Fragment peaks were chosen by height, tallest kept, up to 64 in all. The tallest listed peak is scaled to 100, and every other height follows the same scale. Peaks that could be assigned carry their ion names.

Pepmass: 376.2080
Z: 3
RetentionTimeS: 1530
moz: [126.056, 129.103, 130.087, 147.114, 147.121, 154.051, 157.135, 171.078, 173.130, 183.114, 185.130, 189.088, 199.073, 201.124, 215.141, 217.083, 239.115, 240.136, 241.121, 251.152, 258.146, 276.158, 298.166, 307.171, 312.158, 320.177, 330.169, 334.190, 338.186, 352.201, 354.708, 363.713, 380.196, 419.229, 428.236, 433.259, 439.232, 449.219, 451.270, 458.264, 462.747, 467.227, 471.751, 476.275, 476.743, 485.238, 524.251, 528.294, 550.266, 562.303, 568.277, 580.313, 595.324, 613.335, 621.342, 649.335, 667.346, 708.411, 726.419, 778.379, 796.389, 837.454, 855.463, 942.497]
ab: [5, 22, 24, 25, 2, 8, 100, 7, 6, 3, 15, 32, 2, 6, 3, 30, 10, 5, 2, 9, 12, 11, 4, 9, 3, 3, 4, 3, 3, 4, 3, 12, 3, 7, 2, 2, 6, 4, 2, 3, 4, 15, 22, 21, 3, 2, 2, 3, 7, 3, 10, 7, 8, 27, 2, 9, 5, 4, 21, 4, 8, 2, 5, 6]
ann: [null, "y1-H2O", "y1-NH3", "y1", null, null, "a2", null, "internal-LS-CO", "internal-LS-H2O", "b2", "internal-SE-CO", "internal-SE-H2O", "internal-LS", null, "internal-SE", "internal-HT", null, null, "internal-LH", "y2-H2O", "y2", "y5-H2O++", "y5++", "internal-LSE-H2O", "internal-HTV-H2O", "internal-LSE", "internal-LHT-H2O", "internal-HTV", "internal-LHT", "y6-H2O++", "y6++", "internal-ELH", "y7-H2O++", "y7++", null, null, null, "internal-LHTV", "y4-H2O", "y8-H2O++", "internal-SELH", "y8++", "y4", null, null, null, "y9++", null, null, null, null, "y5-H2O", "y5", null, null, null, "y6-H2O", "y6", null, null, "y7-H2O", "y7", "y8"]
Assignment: ALSELHTVEK
Probability correct: 0.99
Modified residues: none; Formula: C49H83N13O17; Error: -0.7 ppm; Matched intensity: 83%; Backbone bonds with an ion: 8 of 9; Measured neutral mass: 1125.602 Da; Stretches of unproven order: T7-V8

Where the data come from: For digestion, trypsin was used. Setup: Orbitrap Exploris 480, HCD.